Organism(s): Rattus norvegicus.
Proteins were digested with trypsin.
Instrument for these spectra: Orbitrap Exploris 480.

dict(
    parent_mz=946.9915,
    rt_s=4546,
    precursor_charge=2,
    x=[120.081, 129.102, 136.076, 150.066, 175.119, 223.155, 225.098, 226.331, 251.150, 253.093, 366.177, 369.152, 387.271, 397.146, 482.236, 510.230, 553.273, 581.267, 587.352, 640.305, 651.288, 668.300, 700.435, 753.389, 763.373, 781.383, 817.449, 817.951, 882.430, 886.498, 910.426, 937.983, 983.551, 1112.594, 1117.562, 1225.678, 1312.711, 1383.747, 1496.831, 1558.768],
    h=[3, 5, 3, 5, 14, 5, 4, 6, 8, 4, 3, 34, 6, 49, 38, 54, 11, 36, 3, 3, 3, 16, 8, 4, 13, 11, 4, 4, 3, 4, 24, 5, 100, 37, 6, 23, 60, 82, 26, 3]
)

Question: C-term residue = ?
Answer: Arginine (R).

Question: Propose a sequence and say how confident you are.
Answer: GSDHLASLEPGELAELVR (prob. 99%)

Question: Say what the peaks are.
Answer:
y1: 175.119
int. HL-CO: 223.155
int. DH-CO: 225.098
int. HL: 251.150
int. DH: 253.093
int. DHL: 366.177
a4: 369.152
y3: 387.271
b4: 397.146
a5: 482.236
b5: 510.230
a6: 553.273
b6: 581.267
y5: 587.352
a7: 640.305
b7: 668.300
y6: 700.435
a8: 753.389
b8-H2O: 763.373
b8: 781.383
y15^2: 817.449
y15^2+i: 817.951
a9: 882.430
y8: 886.498
b9: 910.426
precursor-H2O^2: 937.983
y9: 983.551
y10: 1112.594
y11: 1225.678
y12: 1312.711
y13: 1383.747
y14: 1496.831

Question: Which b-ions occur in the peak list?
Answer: b4, b5, b6, b7, b8 and b9.

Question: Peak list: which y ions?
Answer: y1, y3, y5, y6, y8, y9, y10, y11, y12, y13, y14 and y15.

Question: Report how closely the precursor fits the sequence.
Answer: The theoretical value, m/z 946.9893, yields a relative error of +2.4 ppm.

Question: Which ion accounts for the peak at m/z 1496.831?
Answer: It is y14 at m/z 1496.831: the last 14 residues (LASLEPGELAELVR), charge 1+.